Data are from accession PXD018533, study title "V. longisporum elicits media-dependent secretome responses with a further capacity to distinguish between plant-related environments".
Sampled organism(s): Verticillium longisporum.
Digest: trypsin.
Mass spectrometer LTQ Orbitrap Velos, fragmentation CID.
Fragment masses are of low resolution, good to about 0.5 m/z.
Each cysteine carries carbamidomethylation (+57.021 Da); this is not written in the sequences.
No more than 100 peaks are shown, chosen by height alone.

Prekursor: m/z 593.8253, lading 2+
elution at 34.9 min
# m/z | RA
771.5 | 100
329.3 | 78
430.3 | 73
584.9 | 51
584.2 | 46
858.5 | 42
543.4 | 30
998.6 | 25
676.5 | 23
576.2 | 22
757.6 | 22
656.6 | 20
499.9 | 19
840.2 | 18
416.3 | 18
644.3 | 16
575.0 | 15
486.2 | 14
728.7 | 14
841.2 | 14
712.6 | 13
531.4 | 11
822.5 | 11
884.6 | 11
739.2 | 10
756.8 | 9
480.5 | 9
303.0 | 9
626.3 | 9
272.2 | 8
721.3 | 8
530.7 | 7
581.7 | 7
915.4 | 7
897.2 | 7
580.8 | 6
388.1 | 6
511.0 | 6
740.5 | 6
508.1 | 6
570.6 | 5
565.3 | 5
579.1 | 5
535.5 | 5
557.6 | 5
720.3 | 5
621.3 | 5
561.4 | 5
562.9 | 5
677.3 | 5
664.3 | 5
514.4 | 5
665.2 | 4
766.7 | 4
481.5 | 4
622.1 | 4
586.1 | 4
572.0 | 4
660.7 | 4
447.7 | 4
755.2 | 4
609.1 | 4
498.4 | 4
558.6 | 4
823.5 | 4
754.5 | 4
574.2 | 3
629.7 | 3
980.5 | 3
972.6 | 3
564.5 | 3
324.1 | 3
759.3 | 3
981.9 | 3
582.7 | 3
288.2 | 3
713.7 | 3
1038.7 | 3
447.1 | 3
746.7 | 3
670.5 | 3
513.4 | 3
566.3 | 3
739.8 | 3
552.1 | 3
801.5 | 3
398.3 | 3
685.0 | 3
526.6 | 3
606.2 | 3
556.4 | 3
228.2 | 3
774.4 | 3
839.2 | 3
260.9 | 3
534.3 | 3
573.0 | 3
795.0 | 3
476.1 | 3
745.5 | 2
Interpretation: STNIDLITGPR
P(correct): 0.99
Modified residues: none
Chemical formula: C50H87N15O18
Explained intensity: 54%
Bonds covered: 8 of 10
Annotation: 303.0 b(3); 329.3 y(3); 398.3 b(4)-18; 416.3 b(4); 430.3 y(4); 499.9 y(9)^2; 513.4 b(5)-18; 531.4 b(5); 543.4 y(5); 584.9 p-18^2; 626.3 b(6)-18; 644.3 b(6); 656.6 y(6); 740.5 b(7)-17; 754.5 y(7)-17; 757.6 b(7); 771.5 y(7); 858.5 b(8); 884.6 y(8); 915.4 b(9); 998.6 y(9)